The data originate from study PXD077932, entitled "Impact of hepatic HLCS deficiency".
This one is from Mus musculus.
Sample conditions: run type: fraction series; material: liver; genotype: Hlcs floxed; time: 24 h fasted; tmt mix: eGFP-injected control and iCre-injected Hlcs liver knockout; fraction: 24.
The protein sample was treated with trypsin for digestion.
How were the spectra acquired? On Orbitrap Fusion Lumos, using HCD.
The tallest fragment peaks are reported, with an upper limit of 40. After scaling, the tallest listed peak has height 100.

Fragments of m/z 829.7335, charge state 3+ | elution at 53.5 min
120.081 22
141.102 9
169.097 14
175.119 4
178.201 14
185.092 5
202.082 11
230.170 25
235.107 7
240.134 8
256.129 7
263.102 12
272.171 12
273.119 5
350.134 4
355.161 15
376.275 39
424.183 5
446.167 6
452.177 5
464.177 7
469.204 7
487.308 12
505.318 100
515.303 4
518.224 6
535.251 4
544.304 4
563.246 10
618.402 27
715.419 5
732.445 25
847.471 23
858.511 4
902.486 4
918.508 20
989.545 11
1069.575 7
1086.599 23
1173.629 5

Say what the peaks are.
y1	376.28
y2	505.32
y3	618.40
y4	732.45
y5	847.47
y6	918.51
y7	989.55
y8	1086.60
y9	1173.63
b2	263.10
b3	350.13
b4	464.18
b5	563.25
y2-18	487.31
y4-17	715.42
y8-17	1069.58
b4-18	446.17
a2	235.11
a5	535.25
int PA-28	141.10
int PA	169.10
int SP	185.09
int SN	202.08
int PAA	240.13
int SPA	256.13
int SGQ	273.12
int PAAD	355.16
int PAADN	469.20
immonium F	120.08
tag ion	230.17

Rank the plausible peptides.
- FDSNVSGQSSFGTSPAADNIEK(tmt) (near certain)

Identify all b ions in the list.
b2, b3, b4 and b5.

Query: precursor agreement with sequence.
Computed m/z 829.7327, giving +0.9 ppm error.